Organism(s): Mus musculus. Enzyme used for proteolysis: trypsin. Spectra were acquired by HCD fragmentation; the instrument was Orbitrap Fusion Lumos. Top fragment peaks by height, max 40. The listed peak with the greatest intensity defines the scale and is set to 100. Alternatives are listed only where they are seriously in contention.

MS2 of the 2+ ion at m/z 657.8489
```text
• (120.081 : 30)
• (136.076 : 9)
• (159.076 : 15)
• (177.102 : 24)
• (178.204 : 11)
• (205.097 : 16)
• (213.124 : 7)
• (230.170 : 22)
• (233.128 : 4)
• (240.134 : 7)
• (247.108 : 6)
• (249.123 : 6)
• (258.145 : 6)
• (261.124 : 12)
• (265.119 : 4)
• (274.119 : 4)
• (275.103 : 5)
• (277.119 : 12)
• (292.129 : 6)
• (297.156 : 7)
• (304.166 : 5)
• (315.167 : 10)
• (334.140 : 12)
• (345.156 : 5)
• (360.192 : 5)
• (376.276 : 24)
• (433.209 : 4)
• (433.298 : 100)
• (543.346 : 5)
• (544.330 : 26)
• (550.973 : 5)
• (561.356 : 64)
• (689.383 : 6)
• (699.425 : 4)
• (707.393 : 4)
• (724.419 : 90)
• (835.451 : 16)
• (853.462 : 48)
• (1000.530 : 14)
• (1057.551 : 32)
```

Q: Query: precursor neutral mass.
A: Computed: 1313.683 Da. Method: (m/z − 1.00728) × 2.

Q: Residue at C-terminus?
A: The residue is lysine (K).

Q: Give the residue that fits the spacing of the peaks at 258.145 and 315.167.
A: The residue mass of glycine (G) is 57.021, which matches the gap of 57.022.

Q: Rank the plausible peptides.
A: SAVGFEYQGK(tmt) (prob. 0.99)

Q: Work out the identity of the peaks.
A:
376.276: y1
433.298: y2
561.356: y3
724.419: y4
853.462: y5
1000.530: y6
1057.551: y7
159.076: b2
258.145: b3
315.167: b4
543.346: y3-H2O
544.330: y3-NH3
707.393: y4-NH3
835.451: y5-H2O
240.134: b3-H2O
297.156: b4-H2O
177.102: internal GF-CO
205.097: internal GF
249.123: internal FE-CO
277.119: internal FE
292.129: internal YQ
304.166: internal VGF
334.140: internal GFE
433.209: internal VGFE
120.081: Imm-F
136.076: Imm-Y
230.170: cleaved tag

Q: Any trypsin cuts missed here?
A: Count: 0.

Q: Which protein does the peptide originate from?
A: Src substrate cortactin (Cttn, Q60598), residues 135 to 144.

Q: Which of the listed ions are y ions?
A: y1, y2, y3, y4, y5, y6 and y7.